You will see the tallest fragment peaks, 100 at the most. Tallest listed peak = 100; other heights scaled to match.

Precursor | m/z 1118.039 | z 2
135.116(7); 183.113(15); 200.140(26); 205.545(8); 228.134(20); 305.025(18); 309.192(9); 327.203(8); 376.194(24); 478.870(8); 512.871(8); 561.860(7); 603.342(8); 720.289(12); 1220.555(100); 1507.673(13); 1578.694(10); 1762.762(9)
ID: QVVSAATAC[+71.0371]IPFLE[+14.0157]NDDSNR - 35%
Precursor neutral mass: 2234.063 Da
Assignments: a2 200.140, b2 228.134, b3-H2O 309.192, b3 327.203, y3 376.194, y6 720.289, y10 1220.555, y12 1507.673, y13 1578.694

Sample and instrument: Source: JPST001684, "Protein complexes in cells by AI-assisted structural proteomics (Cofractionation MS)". The specimen is from Bacillus subtilis subsp. subtilis str. 168. Experimental condition: strain: 168. Digest: trypsin. Spectra from Q Exactive.